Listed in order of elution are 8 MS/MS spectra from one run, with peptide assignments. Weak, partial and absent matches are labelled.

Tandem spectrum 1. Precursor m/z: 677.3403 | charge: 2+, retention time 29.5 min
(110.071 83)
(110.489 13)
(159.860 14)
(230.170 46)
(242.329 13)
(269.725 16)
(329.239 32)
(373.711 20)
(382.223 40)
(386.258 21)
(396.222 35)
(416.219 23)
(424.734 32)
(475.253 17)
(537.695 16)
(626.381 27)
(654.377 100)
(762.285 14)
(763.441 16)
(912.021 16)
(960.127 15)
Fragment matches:
230.17,tag ion
329.24,b1
416.22,y4
Assignment: (tmt)-VVS(ph)QSQPGSR (confidence 0.30); or (tmt)-VVSQS(ph)QPGSR (confidence 0.25)

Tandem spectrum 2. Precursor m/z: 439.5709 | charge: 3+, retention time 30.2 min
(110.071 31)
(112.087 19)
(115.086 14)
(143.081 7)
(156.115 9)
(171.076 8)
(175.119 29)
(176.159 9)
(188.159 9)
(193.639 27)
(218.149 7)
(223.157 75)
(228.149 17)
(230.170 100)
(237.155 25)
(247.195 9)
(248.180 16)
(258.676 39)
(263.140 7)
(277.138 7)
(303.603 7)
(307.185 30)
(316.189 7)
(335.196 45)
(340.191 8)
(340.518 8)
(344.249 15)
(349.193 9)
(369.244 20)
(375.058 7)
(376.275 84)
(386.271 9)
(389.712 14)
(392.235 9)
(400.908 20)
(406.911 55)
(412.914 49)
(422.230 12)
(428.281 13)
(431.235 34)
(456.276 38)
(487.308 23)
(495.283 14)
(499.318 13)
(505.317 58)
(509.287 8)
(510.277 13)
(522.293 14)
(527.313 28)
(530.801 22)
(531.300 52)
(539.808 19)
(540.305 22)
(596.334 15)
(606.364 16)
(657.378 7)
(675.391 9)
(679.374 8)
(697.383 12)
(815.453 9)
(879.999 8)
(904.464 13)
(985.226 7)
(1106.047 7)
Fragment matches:
112.09,immonium R-NH3
193.64,b1 2+
228.15,b2-H2O 2+
230.17,tag ion
237.16,b2 2+
307.19,b4-H3PO4 2+
376.28,y1
386.27,b1
406.91,parent-H3PO4 3+
422.23,b6-H3PO4 2+
456.28,b2-NH3
487.31,y2-H2O
505.32,y2
527.31,b3-NH3
606.36,y3
675.39,y4-H3PO4
Assignment: (tmt)-RSAS(ph)TEK(tmt) (confidence 0.90); or (tmt)-RS(ph)ASTEK(tmt) (confidence 0.10)
Modifications: a TMT 6/10/11-plex tag on the N-terminus, phosphorylation on S4 and a TMT 6/10/11-plex tag on K7
Source protein: MAP7 domain-containing protein 3 (MAP7D3, Q8IWC1)
Location: 182-188

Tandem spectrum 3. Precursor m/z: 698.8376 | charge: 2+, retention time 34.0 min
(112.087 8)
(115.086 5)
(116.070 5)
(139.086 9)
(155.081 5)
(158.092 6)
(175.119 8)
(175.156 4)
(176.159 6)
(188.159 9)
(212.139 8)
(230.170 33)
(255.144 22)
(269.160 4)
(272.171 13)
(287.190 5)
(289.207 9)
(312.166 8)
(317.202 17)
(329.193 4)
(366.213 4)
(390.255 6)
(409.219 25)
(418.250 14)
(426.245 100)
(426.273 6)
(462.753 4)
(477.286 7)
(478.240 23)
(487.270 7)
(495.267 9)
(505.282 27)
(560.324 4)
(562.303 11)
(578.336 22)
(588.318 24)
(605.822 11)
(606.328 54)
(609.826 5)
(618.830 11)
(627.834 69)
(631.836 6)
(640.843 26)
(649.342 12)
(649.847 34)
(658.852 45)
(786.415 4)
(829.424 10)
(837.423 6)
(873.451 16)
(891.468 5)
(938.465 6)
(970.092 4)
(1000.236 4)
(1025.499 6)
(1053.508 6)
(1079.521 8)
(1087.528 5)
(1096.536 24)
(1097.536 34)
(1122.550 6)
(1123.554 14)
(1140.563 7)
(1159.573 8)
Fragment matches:
112.09,immonium R-NH3
155.08,internal PG
158.09,y1-NH3
175.12,y1
230.17,tag ion
255.14,y2-NH3
272.17,y2
289.21,a1
312.17,y3-NH3
317.20,b1
329.19,y3
390.26,a2
409.22,y4-NH3
418.25,b2
426.25,y4
477.29,a3
487.27,b3-H2O
495.27,y5-H3PO4
505.28,b3
578.34,a4
588.32,b4-H2O
606.33,b4
649.85,parent-H3PO4 2+
786.42,b6-H2O
873.45,b7-H3PO4
Assignment: (tmt)-STSTPTS(ph)PGPR (confidence 0.95)
Modifications: a TMT 6/10/11-plex tag on the N-terminus and phosphorylation on S7
Source protein: Ataxin-2-like protein (ATXN2L, Q8WWM7)
Location: 678-688

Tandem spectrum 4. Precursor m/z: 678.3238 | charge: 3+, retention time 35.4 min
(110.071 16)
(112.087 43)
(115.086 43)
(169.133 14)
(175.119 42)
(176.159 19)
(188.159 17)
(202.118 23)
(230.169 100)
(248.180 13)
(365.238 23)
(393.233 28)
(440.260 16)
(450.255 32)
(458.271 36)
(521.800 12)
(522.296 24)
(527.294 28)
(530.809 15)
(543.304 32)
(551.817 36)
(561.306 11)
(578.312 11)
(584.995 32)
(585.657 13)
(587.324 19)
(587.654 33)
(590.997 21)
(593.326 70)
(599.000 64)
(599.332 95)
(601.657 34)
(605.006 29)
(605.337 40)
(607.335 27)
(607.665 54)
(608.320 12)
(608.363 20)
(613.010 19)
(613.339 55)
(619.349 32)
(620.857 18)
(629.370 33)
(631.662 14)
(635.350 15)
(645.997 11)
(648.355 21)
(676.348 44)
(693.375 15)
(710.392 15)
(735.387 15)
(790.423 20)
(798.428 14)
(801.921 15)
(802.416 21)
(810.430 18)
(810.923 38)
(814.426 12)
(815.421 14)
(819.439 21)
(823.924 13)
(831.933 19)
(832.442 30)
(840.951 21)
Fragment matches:
112.09,immonium R-NH3
175.12,y1
230.17,tag ion
365.24,a1
393.23,b1
440.26,y4-H2O
450.26,b2
458.27,y4
527.29,y5-H3PO4
543.30,b7 2+
648.36,a4
676.35,b4
815.42,b5-NH3
832.44,b5
Assignment: (tmt)-YGPERPRS(ph)RS(ph)PVSR (confidence 0.85)
Modifications: a TMT 6/10/11-plex tag on the N-terminus, phosphorylation on S8 and phosphorylation on S10
Source protein: RNA-binding protein 20 (RBM20, Q5T481)
Location: 628-641

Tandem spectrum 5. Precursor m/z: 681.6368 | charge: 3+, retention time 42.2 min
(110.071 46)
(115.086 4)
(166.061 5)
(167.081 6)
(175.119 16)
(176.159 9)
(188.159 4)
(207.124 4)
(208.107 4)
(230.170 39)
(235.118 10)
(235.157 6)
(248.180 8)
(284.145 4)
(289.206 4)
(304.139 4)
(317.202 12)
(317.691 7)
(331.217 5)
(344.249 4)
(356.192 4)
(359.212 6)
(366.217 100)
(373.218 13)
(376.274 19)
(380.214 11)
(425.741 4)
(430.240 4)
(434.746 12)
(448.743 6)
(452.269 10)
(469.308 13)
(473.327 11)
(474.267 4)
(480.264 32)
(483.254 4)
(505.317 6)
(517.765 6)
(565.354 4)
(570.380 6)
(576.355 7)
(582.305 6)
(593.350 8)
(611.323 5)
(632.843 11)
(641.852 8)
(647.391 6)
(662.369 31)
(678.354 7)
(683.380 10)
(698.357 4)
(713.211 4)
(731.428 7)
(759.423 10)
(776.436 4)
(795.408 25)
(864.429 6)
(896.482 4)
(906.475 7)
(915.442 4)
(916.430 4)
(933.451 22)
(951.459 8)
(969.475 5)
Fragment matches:
110.07,immonium H
175.12,y1
230.17,tag ion
289.21,a1
317.20,b1
356.19,y3-NH3
373.22,y3
448.74,b6-H3PO4 2+
452.27,a2
474.27,y4
480.26,b2
565.35,a3
593.35,b3
611.32,y5
662.37,b4-H3PO4
698.36,y6
759.42,b5-H3PO4
795.41,y7
864.43,y8-H3PO4
896.48,b6-H3PO4
951.46,y9-H3PO4
Assignment: (tmt)-SYIS(ph)PHSS(ph)PSHTPTR (confidence 0.95)
Modifications: a TMT 6/10/11-plex tag on the N-terminus, phosphorylation on S4 and phosphorylation on S8
Source protein: Autophagy-related protein 2 homolog B (ATG2B, Q96BY7)
Location: 1576-1590

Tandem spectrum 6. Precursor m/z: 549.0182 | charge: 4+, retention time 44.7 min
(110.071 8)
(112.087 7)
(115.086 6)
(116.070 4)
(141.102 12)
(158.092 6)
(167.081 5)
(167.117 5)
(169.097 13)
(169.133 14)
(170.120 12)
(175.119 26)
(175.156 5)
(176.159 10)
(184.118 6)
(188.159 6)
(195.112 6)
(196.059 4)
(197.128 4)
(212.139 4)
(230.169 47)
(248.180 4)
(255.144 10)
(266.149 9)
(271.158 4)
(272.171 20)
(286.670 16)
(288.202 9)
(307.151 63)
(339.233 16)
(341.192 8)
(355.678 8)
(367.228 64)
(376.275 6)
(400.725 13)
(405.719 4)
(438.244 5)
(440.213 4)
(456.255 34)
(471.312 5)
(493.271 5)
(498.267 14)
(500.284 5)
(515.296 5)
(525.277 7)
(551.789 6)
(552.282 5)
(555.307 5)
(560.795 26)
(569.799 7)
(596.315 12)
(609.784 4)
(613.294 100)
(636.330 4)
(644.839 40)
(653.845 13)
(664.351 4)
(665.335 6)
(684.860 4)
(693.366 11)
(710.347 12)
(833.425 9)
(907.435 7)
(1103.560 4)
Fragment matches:
110.07,immonium H
112.09,immonium R-NH3
141.10,internal PA-CO
158.09,y1-NH3
167.12,internal PP-CO
169.10,internal PA
169.13,internal PV-CO
175.12,y1
184.12,b1 2+
195.11,internal PP
197.13,internal PV
230.17,tag ion
255.14,y2-NH3
266.15,internal PPA
272.17,y2
307.15,b3 2+
339.23,a1
341.19,y3-H2O
355.68,b4 2+
367.23,b1
438.24,y4-H2O
440.21,internal PVQD
456.26,y4
498.27,b2
525.28,y5-H3PO4
560.80,y10-H3PO4 2+
596.32,y11-H3PO4 2+
609.78,y10 2+
613.29,b3
644.84,y12-H3PO4 2+
693.37,y13-H3PO4 2+
710.35,b4
Assignment: (tmt)-HMDPPPAPVQDRS(ph)PSPR (confidence 0.90); or (tmt)-HMDPPPAPVQDRSPS(ph)PR (confidence 0.05)
Modifications: a TMT 6/10/11-plex tag on the N-terminus and phosphorylation on S13
Source protein: Microtubule-associated protein 1B (MAP1B, P46821)
Location: 2197-2213

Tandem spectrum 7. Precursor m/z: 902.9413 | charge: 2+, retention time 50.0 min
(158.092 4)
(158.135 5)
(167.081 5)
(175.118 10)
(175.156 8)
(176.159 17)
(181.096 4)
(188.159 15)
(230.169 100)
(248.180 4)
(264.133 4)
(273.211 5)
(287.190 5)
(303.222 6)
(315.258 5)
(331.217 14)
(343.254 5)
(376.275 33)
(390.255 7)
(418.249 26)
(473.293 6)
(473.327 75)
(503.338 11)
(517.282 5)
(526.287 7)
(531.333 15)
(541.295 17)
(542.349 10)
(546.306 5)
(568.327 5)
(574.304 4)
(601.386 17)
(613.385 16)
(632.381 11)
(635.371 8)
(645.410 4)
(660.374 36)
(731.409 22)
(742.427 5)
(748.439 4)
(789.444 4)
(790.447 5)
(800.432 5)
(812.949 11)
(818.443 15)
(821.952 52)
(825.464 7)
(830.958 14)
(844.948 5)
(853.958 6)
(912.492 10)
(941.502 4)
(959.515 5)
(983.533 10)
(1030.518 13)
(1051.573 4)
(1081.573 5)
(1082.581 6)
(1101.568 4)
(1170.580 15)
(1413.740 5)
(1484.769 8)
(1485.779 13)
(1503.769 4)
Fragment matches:
230.17,tag ion
303.22,a1
331.22,b1
376.28,y1
390.26,a2
418.25,b2
473.33,y2
503.34,a3
531.33,b3
542.35,y3-H3PO4
613.39,y4-H3PO4
632.38,a4
660.37,b4
731.41,b5
742.43,y5-H3PO4
790.45,a6
800.43,b6-H2O
818.44,b6
853.96,parent-H3PO4 2+
1030.52,b8-CH4SO
Assignment: (tmt)-TSLEASM(ox)EAS(ph)PK(tmt) (confidence 0.99)
Modifications: a TMT 6/10/11-plex tag on the N-terminus, oxidation on M7, phosphorylation on S10 and a TMT 6/10/11-plex tag on K12
Source protein: MAP7 domain-containing protein 3 (MAP7D3, Q8IWC1)
Location: 452-463

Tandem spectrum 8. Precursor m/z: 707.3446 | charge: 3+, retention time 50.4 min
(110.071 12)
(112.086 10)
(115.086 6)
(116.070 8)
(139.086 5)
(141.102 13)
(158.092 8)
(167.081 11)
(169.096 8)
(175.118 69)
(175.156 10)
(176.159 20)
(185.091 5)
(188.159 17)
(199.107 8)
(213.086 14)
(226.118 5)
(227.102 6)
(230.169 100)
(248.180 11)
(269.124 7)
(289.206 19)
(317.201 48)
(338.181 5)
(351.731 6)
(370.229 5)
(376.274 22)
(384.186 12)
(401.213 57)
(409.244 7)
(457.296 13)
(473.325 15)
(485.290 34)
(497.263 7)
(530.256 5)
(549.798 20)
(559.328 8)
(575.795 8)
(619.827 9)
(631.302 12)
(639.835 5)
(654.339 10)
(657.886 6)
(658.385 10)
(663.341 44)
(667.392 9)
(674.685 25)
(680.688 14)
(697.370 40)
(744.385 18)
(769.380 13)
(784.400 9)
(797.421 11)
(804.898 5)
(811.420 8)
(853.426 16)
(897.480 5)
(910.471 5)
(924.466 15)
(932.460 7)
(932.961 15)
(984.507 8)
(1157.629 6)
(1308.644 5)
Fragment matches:
112.09,immonium R-NH3
141.10,internal PA-CO
158.09,y1-NH3
169.10,internal PA
175.12,y1
185.09,internal PD-CO
199.11,internal PT
213.09,internal PD
227.10,internal EP
230.17,tag ion
289.21,a1
317.20,b1
384.19,y3-NH3
401.21,y3
457.30,a3
485.29,b3
530.26,y4
549.80,y9 2+
619.83,y11-H3PO4 2+
631.30,y5
639.84,b11-H3PO4 2+
663.34,y12-H3PO4 2+
674.69,parent-H3PO4 3+
697.37,b5
744.39,y6
769.38,y14-H3PO4 2+
784.40,b6
804.90,y15-H3PO4 2+
811.42,b14-H3PO4 2+
853.43,y16-H3PO4 2+
924.47,b8-H3PO4
984.51,y8-NH3
Assignment: (tmt)-SPAPDSAS(ph)PTRLTEPER (confidence 0.99)
Modifications: a TMT 6/10/11-plex tag on the N-terminus and phosphorylation on S8
Source protein: T-box transcription factor TBX2 (TBX2, Q13207)
Location: 379-395

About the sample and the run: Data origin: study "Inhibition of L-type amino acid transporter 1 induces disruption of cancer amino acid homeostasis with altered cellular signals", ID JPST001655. Derived from Homo sapiens. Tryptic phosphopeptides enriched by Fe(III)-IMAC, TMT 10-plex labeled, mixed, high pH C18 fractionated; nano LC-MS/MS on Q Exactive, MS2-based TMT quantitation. The digesting enzyme was trypsin. Measurements were performed with Q Exactive as the instrument.